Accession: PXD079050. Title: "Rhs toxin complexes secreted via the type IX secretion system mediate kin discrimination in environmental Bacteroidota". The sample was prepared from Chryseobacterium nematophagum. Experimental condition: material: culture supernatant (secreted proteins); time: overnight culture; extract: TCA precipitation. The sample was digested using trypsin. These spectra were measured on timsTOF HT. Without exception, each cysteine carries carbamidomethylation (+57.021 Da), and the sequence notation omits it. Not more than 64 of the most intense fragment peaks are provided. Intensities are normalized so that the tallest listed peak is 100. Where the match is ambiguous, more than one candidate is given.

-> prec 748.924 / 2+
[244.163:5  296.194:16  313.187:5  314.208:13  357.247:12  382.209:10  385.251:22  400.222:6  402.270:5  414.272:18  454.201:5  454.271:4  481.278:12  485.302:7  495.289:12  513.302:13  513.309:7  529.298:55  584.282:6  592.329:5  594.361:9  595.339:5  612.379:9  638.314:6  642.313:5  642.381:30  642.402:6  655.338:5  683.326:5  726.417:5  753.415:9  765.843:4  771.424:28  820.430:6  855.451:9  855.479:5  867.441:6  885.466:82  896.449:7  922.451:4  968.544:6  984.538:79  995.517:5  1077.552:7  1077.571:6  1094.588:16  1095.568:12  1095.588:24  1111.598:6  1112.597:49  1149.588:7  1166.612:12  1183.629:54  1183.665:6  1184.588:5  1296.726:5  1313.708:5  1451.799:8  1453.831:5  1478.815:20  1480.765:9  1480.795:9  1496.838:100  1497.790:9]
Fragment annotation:
  244.163 y(2)+ +PK
  357.247 y(3)+ +L
  414.272 y(4)+ +G
  529.298 y(5)+ +N(+0.98)
  642.381 y(6)+ +I
  771.424 y(7)+ +E
  885.466 y(8)+ +N
  984.538 y(9)+ +V
  1112.597 y(10)+ +Q
  1183.629 y(11)+ +A
  592.329 y(11)++
  1296.726 y(12)+ +I
  314.208 b(3)+ +LSI
  385.251 b(4)+ +A
  513.302 b(5)+ +Q
  612.379 b(6)+ +V
  726.417 b(7)+ +N
  855.451 b(8)+ +E
  968.544 b(9)+ +I
  753.415 y(7)-H2O+
  1094.588 y(10)-H2O+
  1095.568 y(10)-NH3+
  1166.612 y(11)-NH3+
  296.194 b(3)-H2O+
  495.289 b(5)-H2O+
  594.361 b(6)-H2O+
  595.339 b(6)-NH3+
  1496.838 precursor+
  313.187 internal-IAQ
  400.222 internal-SIAQ
Rank 1: LSIAQVNEIN(+0.98)GLPK
Probability correct: 99%
Close rivals: none in contention
Formula: C66H113N17O22
Calculated mass: 1495.8246 Da
Explained intensity: 74%
Backbone bonds with an ion: 11 of 13
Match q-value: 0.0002
Neutral mass: 1495.833 Da
Residues whose order the peaks leave open: L1-S2, P13-K14